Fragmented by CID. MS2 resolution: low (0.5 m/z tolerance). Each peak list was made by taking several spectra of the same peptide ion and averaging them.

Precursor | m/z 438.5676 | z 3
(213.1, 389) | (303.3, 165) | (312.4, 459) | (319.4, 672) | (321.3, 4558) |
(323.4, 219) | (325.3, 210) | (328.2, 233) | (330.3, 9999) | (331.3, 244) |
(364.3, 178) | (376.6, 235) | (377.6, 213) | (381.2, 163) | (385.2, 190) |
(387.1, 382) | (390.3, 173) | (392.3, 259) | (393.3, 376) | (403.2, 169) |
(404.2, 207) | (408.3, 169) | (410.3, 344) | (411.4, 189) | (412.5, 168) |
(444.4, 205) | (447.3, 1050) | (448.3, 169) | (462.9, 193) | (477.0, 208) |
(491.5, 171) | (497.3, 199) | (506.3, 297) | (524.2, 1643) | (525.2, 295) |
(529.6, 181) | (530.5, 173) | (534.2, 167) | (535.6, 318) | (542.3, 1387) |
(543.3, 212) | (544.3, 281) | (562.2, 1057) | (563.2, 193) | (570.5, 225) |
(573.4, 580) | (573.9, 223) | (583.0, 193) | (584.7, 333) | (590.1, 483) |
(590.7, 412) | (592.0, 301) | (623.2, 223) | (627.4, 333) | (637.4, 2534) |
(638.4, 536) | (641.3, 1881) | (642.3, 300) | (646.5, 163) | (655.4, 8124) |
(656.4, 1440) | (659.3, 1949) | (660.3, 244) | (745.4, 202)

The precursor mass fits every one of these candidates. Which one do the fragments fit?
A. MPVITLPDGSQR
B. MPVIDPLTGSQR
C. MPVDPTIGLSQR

A, which is MPVITLPDGSQR. Totals of matched b and y ions: 11 for A, 7 for B and 6 for C.

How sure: confident
Peak annotations:
- y6-H2O^2, 321.3
- y6^2, 330.3
- y4, 447.3
- y4+i, 448.3
- b10^2, 506.3
- b5-H2O, 524.2
- b5-H2O+i, 525.2
- b5, 542.3
- y5, 562.2
- y5+i, 563.2
- y11^2, 592.0
- b6-H2O, 637.4
- b6-H2O+i, 638.4
- y6-H2O, 641.3
- b6, 655.4
- b6+i, 656.4
- y6, 659.3
- y6+i, 660.3